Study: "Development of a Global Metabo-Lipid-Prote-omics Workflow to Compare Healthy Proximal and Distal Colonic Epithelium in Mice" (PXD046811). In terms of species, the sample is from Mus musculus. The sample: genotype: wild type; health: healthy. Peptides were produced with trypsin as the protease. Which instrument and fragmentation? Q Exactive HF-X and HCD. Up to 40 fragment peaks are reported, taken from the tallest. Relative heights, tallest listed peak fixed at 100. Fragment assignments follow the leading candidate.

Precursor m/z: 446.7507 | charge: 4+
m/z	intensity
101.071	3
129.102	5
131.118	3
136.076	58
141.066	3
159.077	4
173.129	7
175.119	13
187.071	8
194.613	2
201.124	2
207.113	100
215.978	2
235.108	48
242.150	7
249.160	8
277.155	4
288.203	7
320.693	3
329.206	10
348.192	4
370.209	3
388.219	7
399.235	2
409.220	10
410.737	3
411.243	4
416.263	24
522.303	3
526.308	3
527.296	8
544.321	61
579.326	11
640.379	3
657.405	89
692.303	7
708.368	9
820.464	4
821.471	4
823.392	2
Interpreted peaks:
m/z 388.219: y4
m/z 194.613: y4²⁺
m/z 129.102: y1-H2O
m/z 370.209: y4-H2O
m/z 242.150: y5-H2O²⁺
m/z 101.071: imm Q
Proposed peptide: IKLTEDPEKQTLPGSK
Probability correct: 60%
Precursor neutral mass: 1782.974 Da
Probable second peptide in the scan: ADEGISFR, charge 2, m/z 447.72; its peaks: y1 175.119, b2 187.071, y3 409.220, y4 522.303, y5 579.326, y6 708.368, y7 823.392